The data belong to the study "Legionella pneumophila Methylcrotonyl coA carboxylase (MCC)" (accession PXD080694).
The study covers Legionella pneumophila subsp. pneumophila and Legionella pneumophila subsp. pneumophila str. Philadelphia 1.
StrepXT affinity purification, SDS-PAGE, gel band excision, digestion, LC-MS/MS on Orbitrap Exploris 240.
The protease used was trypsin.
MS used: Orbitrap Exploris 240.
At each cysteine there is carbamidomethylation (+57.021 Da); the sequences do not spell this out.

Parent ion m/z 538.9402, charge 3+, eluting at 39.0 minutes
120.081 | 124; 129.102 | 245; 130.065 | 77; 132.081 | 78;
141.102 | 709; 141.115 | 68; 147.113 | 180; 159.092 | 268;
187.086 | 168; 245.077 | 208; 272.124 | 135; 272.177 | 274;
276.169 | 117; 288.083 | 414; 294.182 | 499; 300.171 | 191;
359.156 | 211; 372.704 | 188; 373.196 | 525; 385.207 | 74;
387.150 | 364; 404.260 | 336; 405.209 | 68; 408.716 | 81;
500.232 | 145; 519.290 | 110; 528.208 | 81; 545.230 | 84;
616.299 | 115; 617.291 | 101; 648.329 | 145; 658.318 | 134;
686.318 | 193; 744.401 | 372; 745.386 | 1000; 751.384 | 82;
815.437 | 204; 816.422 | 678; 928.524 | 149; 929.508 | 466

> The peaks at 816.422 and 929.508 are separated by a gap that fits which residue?
Gap of 113.086 observed, consistent with residue mass 113.084 for leucine or isoleucine (L/I).

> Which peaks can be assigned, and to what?
147.113 -> y1, 404.260 -> y3, 519.290 -> y4, 648.329 -> y5, 745.386 -> y6, 373.196 -> y6²⁺, 816.422 -> y7, 408.716 -> y7²⁺, 929.508 -> y8, 300.171 -> b2, 686.318 -> b6, 129.102 -> y1-H2O, 272.177 -> a2, 658.318 -> a6, 245.077 -> internal Q[+0.9840]D, 272.124 -> internal DGV, 288.083 -> internal DDG, 385.207 -> internal DGVI, 387.150 -> internal DDGV, 159.092 -> Imm-W

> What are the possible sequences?
LWDDGVIAPQ[+0.9840]DTRK
Posterior probability: 0.98
Close rivals: none

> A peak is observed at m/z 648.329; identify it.
The m/z 648.329 peak is y5, meaning the last 5 residues (QDTRK), charge 1+.

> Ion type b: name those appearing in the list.
b2 and b6.